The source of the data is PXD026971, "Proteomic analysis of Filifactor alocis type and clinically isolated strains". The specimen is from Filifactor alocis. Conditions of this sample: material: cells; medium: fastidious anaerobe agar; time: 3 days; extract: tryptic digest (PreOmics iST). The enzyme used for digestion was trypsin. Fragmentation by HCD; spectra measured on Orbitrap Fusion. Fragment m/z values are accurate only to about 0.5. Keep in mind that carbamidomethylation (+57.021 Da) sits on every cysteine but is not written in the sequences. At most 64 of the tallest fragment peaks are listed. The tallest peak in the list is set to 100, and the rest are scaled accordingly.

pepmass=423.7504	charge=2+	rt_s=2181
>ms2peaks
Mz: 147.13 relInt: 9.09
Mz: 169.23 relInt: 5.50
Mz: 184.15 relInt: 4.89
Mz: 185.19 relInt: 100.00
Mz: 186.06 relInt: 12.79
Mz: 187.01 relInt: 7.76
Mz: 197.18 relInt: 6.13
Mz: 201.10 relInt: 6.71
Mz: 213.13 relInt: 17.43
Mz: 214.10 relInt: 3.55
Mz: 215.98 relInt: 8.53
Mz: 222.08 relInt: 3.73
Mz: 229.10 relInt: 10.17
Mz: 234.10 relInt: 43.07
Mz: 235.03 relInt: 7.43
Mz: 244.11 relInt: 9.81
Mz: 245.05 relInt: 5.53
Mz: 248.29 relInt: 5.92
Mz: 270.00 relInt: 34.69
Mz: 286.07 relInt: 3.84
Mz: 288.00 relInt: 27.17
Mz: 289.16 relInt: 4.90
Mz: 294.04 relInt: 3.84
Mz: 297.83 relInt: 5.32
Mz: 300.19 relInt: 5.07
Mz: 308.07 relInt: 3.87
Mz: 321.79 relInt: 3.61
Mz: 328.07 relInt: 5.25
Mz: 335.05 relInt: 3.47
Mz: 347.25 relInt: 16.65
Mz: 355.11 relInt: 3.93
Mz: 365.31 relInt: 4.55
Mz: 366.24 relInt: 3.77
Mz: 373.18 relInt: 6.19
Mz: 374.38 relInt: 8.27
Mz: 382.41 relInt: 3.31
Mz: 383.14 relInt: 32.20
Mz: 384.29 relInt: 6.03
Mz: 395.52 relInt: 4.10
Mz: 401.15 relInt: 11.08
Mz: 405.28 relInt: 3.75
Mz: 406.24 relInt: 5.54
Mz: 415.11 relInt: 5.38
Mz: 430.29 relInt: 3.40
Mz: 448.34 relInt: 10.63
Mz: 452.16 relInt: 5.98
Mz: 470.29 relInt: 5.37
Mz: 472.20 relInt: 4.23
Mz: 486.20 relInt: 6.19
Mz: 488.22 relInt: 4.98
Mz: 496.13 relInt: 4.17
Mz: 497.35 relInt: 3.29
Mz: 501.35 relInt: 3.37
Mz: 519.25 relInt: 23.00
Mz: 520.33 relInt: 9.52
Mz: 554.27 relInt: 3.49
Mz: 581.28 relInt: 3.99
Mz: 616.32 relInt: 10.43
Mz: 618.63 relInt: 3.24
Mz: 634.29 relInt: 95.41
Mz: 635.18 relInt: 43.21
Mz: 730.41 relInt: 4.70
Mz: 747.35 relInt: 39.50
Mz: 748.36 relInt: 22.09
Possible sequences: {"VLDATISK": 0.99}
Modifications: none
Precursor error: +0.5 ppm
Source protein: Protein RecA (recA, D6GS00)
Residues: 24-31
Taxon: Filifactor alocis
Neutral mass: 845.486 Da
Annotation:
  147.13 y1
  185.19 a2
  213.13 b2
  234.10 y2
  300.19 a3
  328.07 b3
  347.25 y3
  374.38 y7++
  430.29 y4-H2O
  448.34 y4
  472.20 a5
  501.35 y5-H2O
  519.25 y5
  520.33 y5 13C
  616.32 y6-H2O
  634.29 y6
  635.18 y6 13C
  730.41 y7-NH3
  747.35 y7
  748.36 y7 13C